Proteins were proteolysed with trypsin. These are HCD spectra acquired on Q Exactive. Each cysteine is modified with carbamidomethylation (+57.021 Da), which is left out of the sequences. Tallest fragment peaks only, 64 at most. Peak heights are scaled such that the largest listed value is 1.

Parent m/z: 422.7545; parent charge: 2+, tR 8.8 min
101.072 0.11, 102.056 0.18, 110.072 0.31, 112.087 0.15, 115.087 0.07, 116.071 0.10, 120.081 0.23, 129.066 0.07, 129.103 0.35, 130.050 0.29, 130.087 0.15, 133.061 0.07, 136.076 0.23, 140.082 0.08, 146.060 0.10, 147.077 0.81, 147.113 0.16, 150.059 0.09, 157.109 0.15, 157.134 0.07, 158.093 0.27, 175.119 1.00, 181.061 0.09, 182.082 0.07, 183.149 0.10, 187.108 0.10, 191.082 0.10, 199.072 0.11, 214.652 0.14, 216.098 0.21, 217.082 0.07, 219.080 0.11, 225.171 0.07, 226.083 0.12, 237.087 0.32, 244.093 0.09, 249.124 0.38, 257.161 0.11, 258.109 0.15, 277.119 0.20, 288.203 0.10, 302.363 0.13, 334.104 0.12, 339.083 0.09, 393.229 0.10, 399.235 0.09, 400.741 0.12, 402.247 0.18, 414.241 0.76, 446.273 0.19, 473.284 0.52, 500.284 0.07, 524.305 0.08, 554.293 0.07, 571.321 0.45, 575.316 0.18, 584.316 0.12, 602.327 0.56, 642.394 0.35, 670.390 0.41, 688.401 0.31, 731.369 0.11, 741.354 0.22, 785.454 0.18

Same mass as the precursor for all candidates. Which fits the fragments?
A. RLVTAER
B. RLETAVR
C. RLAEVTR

The answer is B. For the b and y ions, the match counts are 4 for A, 8 for B and 4 for C.

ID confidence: almost certain, 99%
Matched peaks:
ion	m/z
y_1+	175.119
y_4+	446.273
y_5+	575.316
y_6+	688.401
b_3+	399.235
b_4+	500.284
b_5+	571.321
b_6+	670.390
y_1-H2O+	157.109
y_1-NH3+	158.093
y_2-NH3+	257.161
b_5-NH3+	554.293
a_6+	642.394
precursor-NH3++	414.241
Imm-E	102.056
Imm-R-NH3	112.087